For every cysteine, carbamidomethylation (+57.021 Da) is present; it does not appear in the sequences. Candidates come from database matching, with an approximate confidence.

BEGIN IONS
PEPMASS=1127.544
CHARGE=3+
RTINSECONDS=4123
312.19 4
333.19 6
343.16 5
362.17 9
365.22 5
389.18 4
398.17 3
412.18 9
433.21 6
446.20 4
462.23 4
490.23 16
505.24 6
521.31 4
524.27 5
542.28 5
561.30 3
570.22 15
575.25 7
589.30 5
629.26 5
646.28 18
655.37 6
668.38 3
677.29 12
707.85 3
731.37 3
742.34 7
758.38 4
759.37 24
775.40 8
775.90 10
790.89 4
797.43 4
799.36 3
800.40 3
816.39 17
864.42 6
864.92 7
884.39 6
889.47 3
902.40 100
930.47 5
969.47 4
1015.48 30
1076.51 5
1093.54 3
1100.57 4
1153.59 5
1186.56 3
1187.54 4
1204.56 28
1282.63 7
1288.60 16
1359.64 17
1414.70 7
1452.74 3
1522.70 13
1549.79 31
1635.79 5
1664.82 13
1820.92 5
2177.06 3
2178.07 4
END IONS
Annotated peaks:
int PIT: 312.19
y2: 333.19
int PYQ: 389.18
int PQGD: 398.17
b4: 412.18
int GPYQ: 446.20
y4: 505.24
int PITTE: 542.28
int PQGDGD: 570.22
b5: 575.25
b6-NH3: 629.26
b6: 646.28
int PITTEL: 655.37
y6: 677.29
a7: 731.37
b7-NH3: 742.34
b7: 759.37
b8-NH3: 799.36
b8: 816.39
y8-H2O: 884.39
y8: 902.40
y9: 1015.48
b10: 1076.51
b11-H2O: 1186.56
b11-NH3: 1187.54
b11: 1204.56
y11: 1288.60
y12: 1359.64
b13: 1414.70
y13: 1522.70
y14: 1635.79
y19: 2177.06
y19 isotope: 2178.07
Leading candidate: NPAEYALGPYQPITTELYACILPQGDGDWK - almost certain, 99%
Mods: only the fixed ones | Share of listed intensity explained: 67% | Bonds covered: 17 of 29 | From protein: Sll0064 protein (sll0064, Q55146) | Residues: 213-242 | Observed mass: 3379.610 Da

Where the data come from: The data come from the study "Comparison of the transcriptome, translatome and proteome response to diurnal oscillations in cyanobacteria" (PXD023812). The sample is from Synechocystis sp. PCC 6803 substr. GT-I. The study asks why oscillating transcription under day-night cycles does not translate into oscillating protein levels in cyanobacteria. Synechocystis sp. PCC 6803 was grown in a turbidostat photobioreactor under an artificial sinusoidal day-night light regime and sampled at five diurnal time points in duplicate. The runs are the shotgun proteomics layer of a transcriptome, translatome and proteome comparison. Conditions of this sample: strain: PCC 6803 substrain GT-I; material: cells; medium: BG-11; setting: turbidostat photobioreactor, artificial day-night light regime, 7% CO2. Digestion was done with trypsin. Spectra from Q Exactive HF, fragmentation method HCD.